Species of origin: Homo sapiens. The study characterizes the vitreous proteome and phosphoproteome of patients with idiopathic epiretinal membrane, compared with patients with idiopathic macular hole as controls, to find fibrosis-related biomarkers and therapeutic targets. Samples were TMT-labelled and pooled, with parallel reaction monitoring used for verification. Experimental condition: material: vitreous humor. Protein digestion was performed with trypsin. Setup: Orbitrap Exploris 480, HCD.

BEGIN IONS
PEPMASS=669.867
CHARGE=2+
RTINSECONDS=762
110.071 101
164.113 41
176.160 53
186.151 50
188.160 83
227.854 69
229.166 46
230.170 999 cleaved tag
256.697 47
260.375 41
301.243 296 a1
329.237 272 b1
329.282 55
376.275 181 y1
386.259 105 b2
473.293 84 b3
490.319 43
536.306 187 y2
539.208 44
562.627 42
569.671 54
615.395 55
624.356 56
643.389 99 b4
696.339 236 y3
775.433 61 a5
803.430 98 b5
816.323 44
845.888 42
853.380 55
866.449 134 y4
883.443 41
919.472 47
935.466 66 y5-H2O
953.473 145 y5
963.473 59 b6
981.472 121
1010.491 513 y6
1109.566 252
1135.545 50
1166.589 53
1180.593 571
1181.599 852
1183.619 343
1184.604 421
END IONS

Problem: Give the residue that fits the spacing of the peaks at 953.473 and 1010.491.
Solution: Subtraction gives 57.018, which matches the residue mass of glycine (G) (57.021).

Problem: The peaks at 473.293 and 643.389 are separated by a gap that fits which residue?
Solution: The spacing comes out at 170.096. That corresponds to lysine (K) with acetylation, residue mass 170.106.

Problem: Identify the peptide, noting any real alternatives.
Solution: [TMT6plex]-VGSK[Acetyl]C[Carbamidomethyl]C[Carbamidomethyl]K[TMT6plex] - good, 90%

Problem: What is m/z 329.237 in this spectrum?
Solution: Ion: b1. m/z: 329.237. Corresponds to the first residue (V), charge 1+.